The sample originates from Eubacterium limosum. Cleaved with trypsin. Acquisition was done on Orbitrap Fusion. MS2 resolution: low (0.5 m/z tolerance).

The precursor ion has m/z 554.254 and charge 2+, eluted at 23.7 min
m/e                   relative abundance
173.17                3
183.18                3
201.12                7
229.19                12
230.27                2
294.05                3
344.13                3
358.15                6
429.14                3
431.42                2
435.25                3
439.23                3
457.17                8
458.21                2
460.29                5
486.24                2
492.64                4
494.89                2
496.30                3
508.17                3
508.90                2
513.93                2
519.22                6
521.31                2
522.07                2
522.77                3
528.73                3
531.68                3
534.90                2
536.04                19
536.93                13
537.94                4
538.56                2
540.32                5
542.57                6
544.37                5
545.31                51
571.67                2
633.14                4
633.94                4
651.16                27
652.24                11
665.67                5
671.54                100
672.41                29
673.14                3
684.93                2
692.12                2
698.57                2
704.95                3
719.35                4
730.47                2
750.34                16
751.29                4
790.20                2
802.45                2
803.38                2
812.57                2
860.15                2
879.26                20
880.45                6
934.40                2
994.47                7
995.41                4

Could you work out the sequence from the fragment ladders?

With a charge of 2+, the precursor at m/z 554.254 amounts to 1106.493 Da as a neutral molecule.

In the y series, reading runs from the C-terminus and begins at water plus a proton (19.018):
y? 435.25: +416.23 = residues left unassigned
y? 536.04: +100.79 = T
y? 651.16: +115.12 = D
y? 750.34: +99.18 = V
y? 879.26: +128.92 = E
y? 994.47: +115.21 = D
Step from the last y ion to MH+: 113.03 = L/I

Beginning at a proton (1.007), read the b ions from the N-terminus:
b2 229.19: +228.18 = possibly D + L/I, or E + V, or M + P, or N + N (order not shown)
b3 358.15: +128.96 = E
b4 457.17: +99.02 = V
b6 673.14: +215.97 = possibly D + T, or E + S (order not shown)
From the last b ion up to MH+ less water: 416.35 = residues left unassigned

Result: LDEVDT{416.23}, incomplete where a mass is shown. Read L as L or I.

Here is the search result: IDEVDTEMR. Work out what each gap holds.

Gap 416.23 -> EMR (416.184)
Peptide mass: 1106.491 Da (calculated).

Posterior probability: 99%
Explained peaks:
- a2, 201.12
- b2, 229.19
- b3, 358.15
- y3, 435.25
- b4-H2O, 439.23
- b4, 457.17
- b4 13C, 458.21
- y4-NH3, 519.22
- y4, 536.04
- precursor-H2O²⁺, 545.31
- y5-H2O, 633.14
- y5, 651.16
- y5 13C, 652.24
- b6, 673.14
- y6, 750.34
- y6 13C, 751.29
- y7, 879.26
- y7 13C, 880.45
- y8, 994.47
- y8 13C, 995.41